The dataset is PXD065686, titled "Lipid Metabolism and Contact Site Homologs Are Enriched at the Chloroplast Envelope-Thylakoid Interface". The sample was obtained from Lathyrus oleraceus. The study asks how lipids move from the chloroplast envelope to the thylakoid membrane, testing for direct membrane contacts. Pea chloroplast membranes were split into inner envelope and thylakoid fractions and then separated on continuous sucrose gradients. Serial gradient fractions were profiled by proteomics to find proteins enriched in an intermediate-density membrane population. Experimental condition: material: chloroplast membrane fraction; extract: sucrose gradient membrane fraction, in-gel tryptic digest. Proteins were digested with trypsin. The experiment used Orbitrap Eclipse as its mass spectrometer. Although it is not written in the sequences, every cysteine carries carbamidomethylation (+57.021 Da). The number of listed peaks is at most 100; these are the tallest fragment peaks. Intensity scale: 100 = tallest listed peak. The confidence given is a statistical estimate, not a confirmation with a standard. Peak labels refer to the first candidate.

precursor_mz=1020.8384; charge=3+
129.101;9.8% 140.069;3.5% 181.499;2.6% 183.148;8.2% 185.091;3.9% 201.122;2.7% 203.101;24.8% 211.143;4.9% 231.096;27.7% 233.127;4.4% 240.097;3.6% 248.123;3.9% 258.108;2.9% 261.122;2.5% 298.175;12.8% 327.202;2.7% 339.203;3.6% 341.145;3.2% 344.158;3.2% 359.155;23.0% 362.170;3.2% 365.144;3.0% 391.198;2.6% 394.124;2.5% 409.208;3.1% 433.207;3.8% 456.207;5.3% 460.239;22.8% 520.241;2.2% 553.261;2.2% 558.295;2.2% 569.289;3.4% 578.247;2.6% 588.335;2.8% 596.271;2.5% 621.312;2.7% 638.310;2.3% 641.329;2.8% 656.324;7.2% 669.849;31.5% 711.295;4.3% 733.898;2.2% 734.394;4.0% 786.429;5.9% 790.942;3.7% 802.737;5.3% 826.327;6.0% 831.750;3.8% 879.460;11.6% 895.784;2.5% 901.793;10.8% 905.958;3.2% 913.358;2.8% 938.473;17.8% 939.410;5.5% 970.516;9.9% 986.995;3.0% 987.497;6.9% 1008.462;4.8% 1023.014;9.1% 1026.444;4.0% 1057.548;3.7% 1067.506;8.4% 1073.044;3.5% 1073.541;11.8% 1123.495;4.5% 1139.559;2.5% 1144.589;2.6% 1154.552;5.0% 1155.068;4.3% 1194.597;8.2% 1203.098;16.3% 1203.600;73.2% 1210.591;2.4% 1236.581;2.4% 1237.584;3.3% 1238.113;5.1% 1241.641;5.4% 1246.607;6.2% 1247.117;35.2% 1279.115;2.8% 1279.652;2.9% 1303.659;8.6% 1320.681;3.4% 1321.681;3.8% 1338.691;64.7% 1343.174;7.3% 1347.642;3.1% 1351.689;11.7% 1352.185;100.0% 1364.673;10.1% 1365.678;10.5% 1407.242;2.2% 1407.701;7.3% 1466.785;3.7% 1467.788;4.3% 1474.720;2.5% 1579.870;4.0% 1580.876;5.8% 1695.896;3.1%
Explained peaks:
460.239 y4
588.335 y5 +K
786.429 y7 +PT
970.516 y9 +PS
1057.548 y10 +S
1144.589 y11 +S
1241.641 y12 +P
621.312 y12^2+
1338.691 y13 +P
669.849 y13^2+
1466.785 y14 +K
733.898 y14^2+
1579.870 y15 +L
986.995 y18^2+ +YDD
1073.044 y20^2+ +TA
1154.552 y21^2+ +Y
1203.098 y22^2+ +P
1246.607 y23^2+ +S
1351.689 y25^2+ +PL
231.096 b2 +TE
359.155 b3 +Q
456.207 b4 +P
569.289 b5 +L
656.324 b6 +S
129.101 y1-H2O
1320.681 y13-H2O
1321.681 y13-NH3
1194.597 y22-NH3^2+
1238.113 y23-NH3^2+
1343.174 y25-NH3^2+
341.145 b3-H2O
638.310 b6-H2O
203.101 a2
298.175 int. PLS
327.202 int. PTK
339.203 int. QPL
344.158 int. PYT-H2O
362.170 int. PYT
394.124 int. YDD
433.207 int. PYTA
553.261 int. PPSSPS
558.295 int. PLSPY
596.271 int. PYTAY
711.295 int. PYTAYD
987.497 y18^2+ isotope
1467.788 y14 isotope
1580.876 y15 isotope
Best match: TEQPLSPYTAYDDLKPPSSPSPTKPSEK
ID confidence: 0.99
Mods: none
Molecular formula: C136H210N32O48
Monoisotopic mass: 3059.4975 Da
Precursor mass error: -1.4 ppm
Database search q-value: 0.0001
Neutral mass: 3059.493 Da